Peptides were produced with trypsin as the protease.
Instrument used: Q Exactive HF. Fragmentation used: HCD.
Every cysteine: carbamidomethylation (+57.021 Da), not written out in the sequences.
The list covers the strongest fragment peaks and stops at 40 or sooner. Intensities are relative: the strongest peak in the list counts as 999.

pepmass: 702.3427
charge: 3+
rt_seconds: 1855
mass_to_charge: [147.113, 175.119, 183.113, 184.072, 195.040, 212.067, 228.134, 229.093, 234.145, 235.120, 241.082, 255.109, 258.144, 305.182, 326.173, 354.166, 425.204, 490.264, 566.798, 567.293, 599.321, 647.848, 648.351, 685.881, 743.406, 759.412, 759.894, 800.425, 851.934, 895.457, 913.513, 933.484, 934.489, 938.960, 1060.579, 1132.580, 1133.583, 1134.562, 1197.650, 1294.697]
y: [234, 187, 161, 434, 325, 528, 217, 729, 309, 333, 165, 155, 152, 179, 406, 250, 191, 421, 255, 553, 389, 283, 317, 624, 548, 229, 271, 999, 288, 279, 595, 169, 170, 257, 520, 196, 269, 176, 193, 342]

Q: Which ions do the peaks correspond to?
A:
147.11 y1
212.07 b2-NH3
229.09 b2
234.15 y2
235.12 int(PH)
305.18 y3
490.26 y6
599.32 y13++
647.85 y14++
648.35 y14++ M+1
743.41 y9
800.43 y10
851.93 y18++
895.46 y19++
913.51 y11
938.96 y20++
1060.58 y12
1197.65 y13
1294.70 y14

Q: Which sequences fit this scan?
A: NNSSSSFSPHFLGPGVGGAASK
Assignment confidence: very strong, 99%

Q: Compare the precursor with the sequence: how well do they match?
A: The expected m/z is 702.3397, making the error +4.2 ppm.

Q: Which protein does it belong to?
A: 3'-5' RNA nuclease TATDN2 (TATDN2, Q93075), residues 78 to 99.

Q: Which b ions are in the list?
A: b2.